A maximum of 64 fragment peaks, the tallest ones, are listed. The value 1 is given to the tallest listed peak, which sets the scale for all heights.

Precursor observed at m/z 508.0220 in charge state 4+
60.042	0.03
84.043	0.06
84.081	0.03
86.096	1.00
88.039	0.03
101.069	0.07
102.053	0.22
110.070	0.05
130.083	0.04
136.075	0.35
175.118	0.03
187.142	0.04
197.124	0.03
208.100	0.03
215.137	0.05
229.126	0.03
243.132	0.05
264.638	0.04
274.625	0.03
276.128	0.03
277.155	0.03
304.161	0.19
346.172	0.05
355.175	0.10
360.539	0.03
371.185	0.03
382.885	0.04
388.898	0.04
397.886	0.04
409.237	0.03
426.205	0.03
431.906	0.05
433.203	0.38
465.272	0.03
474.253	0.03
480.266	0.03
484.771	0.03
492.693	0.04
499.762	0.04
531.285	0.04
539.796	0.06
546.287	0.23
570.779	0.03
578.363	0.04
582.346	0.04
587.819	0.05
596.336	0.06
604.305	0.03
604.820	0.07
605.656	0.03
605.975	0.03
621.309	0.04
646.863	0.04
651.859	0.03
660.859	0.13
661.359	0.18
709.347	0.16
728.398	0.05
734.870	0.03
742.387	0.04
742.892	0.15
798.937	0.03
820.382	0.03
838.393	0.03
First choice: ITLHLKEDQLEYLEER
Est. probability: 99%
PTMs: none | From protein: Heat shock cognate protein 80 (L484_020213, W9RXY8) | Protein positions: 174-189
Assignments: 84.043 [immonium E-H2O], 84.081 [immonium K-NH3], 86.096 [immonium L/I], 88.039 [immonium D], 101.069 [immonium Q], 102.053 [immonium E], 110.070 [immonium H], 136.075 [immonium Y], 175.118 [y1], 187.142 [a2], 208.100 [y3-H2O++], 215.137 [b2], 243.132 [internal LE], 264.638 [y4-H2O++], 277.155 [internal YL], 304.161 [y2], 346.172 [y5-H2O++], 355.175 [y5++], 433.203 [y3], 531.285 [b9-NH3++], 539.796 [b9++], 546.287 [y4], 578.363 [b5], 587.819 [b10-NH3++], 596.336 [b10++], 651.859 [b11-H2O++], 660.859 [b11++], 661.359 [b11++ isotope], 709.347 [y5], 742.387 [b12++], 798.937 [b13++], 820.382 [y6-H2O], 838.393 [y6]

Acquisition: The sample under study is from Morus alba. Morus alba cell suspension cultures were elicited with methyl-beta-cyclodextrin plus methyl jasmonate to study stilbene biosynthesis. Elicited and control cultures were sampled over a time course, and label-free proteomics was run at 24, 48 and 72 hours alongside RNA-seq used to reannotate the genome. Recorded for this sample: material: suspension culture cells; extract: total protein, phenol extraction, tryptic digest. The digestion used trypsin. Instrument = 6550 iFunnel Q-TOF LC/MS; fragmentation = CID.